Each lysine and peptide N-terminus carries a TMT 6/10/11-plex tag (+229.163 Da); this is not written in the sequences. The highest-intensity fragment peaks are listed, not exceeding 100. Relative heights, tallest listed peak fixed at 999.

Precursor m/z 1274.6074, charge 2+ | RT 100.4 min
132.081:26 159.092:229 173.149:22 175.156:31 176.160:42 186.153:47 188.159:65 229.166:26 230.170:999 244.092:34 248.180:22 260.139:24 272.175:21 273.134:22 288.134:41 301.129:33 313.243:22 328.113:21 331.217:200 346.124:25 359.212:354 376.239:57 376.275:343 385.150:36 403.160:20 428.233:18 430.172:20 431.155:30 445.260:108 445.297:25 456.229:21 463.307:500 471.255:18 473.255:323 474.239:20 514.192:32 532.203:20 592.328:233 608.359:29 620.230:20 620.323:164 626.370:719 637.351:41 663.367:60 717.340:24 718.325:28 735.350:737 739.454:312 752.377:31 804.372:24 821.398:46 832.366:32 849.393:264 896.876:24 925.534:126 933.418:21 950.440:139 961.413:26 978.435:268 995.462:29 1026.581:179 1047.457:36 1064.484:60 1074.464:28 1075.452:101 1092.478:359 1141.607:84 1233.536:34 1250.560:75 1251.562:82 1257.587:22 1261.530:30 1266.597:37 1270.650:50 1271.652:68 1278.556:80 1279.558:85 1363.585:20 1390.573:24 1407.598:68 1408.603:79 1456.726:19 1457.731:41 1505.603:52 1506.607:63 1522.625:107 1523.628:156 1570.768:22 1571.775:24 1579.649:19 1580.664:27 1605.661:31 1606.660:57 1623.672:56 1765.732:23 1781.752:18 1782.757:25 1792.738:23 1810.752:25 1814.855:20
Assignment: ENFDNENWEDTWIYSK - almost certain
Chemical formula: C110[13C]8H164N24[15N]2O37; Intensity explained: 89%; Bonds covered: 15 of 15; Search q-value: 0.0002; Protein's organism: Drosophila melanogaster; Observed mass: 2547.200 Da; Stretches of unproven order: none
Marked peaks: tag ion (230.170) | b4+ (735.350) | y3+ (626.370) | y2+ (463.307) | b7+ (1092.478) | b1+ (359.212) | y1+ (376.275) | b2+ (473.255) | y4+ (739.454) | b6+ (978.435) | b5+ (849.393) | a3+ (592.328) | imm W (159.092) | a1+ (331.217) | y6+ (1026.581) | b3+ (620.323) | b10+ iso1 (1523.628) | a6+ (950.440) | y5+ (925.534) | a2+ (445.260) | b10+ (1522.625) | b7-NH3+ (1075.452) | b8+ iso1 (1279.558) | y7+ (1141.607) | a8+ iso1 (1251.562) | b8+ (1278.556) | b9+ iso1 (1408.603) | a8+ (1250.560) | b9+ (1407.598) | y8+ iso1 (1271.652) | b10-NH3+ iso1 (1506.607) | a7+ (1064.484) | b11-NH3+ (1606.660) | b11+ (1623.672) | b10-NH3+ (1505.603) | y8+ (1270.650) | a5+ (821.398) | int TW (288.134) | int DTW-H2O (385.150) | int NE (244.092) | int NW (301.129) | b5-NH3+ (832.366) | b11-H2O+ (1605.661) | int WED (431.155) | b8-NH3+ (1261.530) | y3-H2O+ (608.359) | b7-H2O+ (1074.464) | b4-NH3+ (718.325) | b6-NH3+ (961.413) | int EDT (346.124) | y2-H2O+ (445.297) | b4-H2O+ (717.340) | b9-NH3+ (1390.573) | int TW-CO (260.139) | y10+ iso1 (1571.775) | b12-NH3+ (1792.738) | int NW-CO (273.134) | y10+ (1570.768) | int EDT-H2O (328.113) | b2-NH3+ (456.229) | int WEDT (532.203) | int DTW (403.160) | int ENW (430.172) | y9+ (1456.726)

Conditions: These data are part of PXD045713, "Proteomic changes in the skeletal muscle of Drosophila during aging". The sample analysed here came from Drosophila melanogaster. Experimental condition: run type: fraction series; strain: w1118; material: thorax (skeletal muscle), male; mixed conditions: age 1 week and 8 weeks; fraction: 9. Proteolysis: trypsin. Fragmentation by HCD; spectra measured on Orbitrap Fusion.